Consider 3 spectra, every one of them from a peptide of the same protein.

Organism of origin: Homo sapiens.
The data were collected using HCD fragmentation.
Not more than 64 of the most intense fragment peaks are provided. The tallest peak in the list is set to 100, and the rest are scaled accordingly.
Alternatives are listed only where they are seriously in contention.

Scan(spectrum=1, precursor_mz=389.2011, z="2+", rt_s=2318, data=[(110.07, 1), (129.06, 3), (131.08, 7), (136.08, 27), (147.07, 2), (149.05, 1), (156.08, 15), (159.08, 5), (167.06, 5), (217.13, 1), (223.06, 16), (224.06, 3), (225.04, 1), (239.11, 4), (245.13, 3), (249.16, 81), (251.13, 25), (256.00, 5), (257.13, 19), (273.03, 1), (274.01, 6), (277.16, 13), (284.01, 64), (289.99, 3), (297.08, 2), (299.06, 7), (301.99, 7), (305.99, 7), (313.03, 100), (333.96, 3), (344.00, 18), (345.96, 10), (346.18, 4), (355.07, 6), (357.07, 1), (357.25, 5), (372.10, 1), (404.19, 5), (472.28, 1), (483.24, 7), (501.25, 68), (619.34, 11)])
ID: YIPFTH
Reliability: highly likely
Explained peaks: 110.07 H immonium, 136.08 Y immonium, 156.08 y1, 217.13 internal-PF-CO, 239.11 y2-H2O, 245.13 internal-PF, 249.16 a2, 251.13 y4++, 257.13 y2, 277.16 b2, 346.18 internal-PFT, 404.19 y3, 483.24 y4-H2O, 501.25 y4

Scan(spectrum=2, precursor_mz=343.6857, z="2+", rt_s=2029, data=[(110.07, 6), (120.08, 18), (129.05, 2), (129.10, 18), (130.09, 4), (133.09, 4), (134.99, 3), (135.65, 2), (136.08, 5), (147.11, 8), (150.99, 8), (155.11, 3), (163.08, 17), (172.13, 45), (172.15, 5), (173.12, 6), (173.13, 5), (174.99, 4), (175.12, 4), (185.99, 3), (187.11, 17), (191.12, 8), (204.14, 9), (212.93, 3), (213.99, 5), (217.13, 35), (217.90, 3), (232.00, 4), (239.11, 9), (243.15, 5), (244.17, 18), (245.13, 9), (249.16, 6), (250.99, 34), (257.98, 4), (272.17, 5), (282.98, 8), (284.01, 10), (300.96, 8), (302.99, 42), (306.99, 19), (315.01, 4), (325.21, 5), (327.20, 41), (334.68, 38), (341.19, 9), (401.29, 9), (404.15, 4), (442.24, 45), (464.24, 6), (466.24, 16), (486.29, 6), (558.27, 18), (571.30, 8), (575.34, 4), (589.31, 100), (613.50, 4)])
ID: PFTHGK
Reliability: almost certain
Explained peaks: 110.07 H immonium, 120.08 F immonium, 129.10 y1-H2O, 130.09 y1-NH3, 147.11 y1, 187.11 y2-NH3, 204.14 y2, 217.13 a2, 239.11 internal-TH, 245.13 b2, 334.68 prec-H2O++, 341.19 y3, 442.24 y4, 571.30 y5-H2O, 589.31 y5

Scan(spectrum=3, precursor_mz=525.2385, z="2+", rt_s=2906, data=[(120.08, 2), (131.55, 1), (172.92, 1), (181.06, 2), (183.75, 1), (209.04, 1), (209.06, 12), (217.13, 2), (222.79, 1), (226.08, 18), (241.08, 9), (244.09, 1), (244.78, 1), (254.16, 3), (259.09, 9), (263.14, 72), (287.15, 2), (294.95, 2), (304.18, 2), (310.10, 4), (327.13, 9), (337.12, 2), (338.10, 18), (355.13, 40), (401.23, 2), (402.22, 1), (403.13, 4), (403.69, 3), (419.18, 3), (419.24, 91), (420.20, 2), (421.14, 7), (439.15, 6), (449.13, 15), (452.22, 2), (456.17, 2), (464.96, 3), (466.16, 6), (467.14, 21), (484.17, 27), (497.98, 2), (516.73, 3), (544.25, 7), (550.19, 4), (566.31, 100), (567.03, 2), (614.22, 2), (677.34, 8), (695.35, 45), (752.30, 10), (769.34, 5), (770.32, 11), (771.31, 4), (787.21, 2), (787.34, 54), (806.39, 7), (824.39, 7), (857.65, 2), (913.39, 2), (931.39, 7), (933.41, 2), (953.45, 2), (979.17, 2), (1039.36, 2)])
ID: [Gln->pyro-Glu]-QNEEFRPF
Reliability: almost certain
Explained peaks: 120.08 F immonium, 209.06 b2-NH3, 226.08 b2, 241.08 internal-EE-H2O, 244.09 internal-NE, 254.16 internal-RP, 259.09 internal-EE, 263.14 y2, 304.18 internal-FR, 327.13 a3, 337.12 b3-H2O, 338.10 b3-NH3, 355.13 b3, 401.23 y3-H2O, 402.22 y3-NH3, 403.69 y6-H2O++, 419.24 y3, 456.17 a4, 466.16 b4-H2O, 467.14 b4-NH3, 484.17 b4, 516.73 prec-NH3++, 566.31 y4, 614.22 b5-NH3, 677.34 y5-H2O, 695.35 y5, 787.34 b6, 806.39 y6-H2O, 824.39 y6

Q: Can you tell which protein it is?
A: Protein RER1 (RER1, O15258).

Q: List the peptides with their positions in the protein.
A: QNEEFRPF (105-112), YIPFTH (174-179), PFTHGK (176-181).

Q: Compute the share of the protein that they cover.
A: They account for 16 of the protein's 196 residues (8%).